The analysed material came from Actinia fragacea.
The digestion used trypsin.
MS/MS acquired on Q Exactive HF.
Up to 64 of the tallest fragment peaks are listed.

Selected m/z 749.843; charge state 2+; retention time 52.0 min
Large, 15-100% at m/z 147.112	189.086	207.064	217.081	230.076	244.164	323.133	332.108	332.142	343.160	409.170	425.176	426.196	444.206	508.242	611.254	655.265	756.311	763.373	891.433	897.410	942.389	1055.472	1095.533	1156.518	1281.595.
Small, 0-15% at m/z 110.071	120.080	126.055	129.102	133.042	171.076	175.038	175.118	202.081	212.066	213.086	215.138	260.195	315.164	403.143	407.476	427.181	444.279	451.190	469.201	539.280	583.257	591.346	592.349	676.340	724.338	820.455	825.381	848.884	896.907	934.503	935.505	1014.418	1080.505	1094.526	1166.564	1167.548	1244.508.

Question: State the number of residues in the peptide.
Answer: Its length is 13 residues.

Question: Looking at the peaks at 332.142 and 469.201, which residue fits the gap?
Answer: gap=137.059; residue=histidine (H); residue mass=137.059

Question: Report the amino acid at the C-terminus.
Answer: That is glutamate (E).

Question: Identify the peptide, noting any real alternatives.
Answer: DNLTLWTADHPSE - 99%

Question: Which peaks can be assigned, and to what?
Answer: 332.142 = y(3) | 469.201 = y(4) | 655.265 = y(6) | 756.311 = y(7) | 942.389 = y(8) | 1055.472 = y(9) | 1156.518 = y(10) | 230.076 = b(2) | 343.160 = b(3) | 444.206 = b(4) | 217.081 = y(2)-H2O | 451.190 = y(4)-H2O | 212.066 = b(2)-H2O | 426.196 = b(4)-H2O | 427.181 = b(4)-NH3 | 539.280 = b(5)-H2O | 202.081 = a(2) | 315.164 = a(3) | 215.138 = int. LT | 425.176 = int. TADH | 110.071 = immonium H

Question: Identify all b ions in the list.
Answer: b2, b3 and b4.